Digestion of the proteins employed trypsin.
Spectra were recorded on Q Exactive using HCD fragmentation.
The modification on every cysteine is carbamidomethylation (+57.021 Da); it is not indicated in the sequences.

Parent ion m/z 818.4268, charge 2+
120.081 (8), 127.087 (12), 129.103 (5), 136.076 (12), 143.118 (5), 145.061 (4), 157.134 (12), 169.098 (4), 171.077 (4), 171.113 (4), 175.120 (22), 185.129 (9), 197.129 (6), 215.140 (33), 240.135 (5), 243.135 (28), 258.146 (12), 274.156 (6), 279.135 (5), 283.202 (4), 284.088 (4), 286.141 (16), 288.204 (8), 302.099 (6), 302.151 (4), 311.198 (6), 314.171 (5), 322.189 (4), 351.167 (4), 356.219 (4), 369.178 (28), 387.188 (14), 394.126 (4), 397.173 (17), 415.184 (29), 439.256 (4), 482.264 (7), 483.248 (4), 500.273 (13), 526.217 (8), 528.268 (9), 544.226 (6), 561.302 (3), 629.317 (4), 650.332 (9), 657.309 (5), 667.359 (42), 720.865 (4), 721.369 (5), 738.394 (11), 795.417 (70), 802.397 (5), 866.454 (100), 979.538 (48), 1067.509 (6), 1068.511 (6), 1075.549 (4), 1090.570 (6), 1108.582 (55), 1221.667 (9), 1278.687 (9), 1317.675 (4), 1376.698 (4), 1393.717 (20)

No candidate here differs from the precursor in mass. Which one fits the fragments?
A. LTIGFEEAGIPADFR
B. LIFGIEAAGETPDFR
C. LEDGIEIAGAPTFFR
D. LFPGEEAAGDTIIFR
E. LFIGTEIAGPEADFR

C; LEDGIEIAGAPTFFR.

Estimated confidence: 99%
Assigned peaks:
120.08,F immonium
143.12,int(GI-CO)
157.13,int(IA-CO)
169.10,int(AP)
171.11,int(GI)
175.12,y1
185.13,int(IA)
215.14,a2
243.14,b2
284.09,int(EDG-H2O)
286.14,int(DGI)
302.10,int(EDG)
314.17,int(EIA)
322.19,y2
356.22,int(IEI)
387.19,a4
397.17,b4-H2O
415.18,b4
500.27,a5
528.27,b5
629.32,a6
650.33,y5-NH3
657.31,b6
667.36,y5
721.37,y6-NH3
738.39,y6
795.42,y7
866.45,y8
979.54,y9
1090.57,y10-H2O
1108.58,y10
1221.67,y11
1278.69,y12
1376.70,y13-NH3
1393.72,y13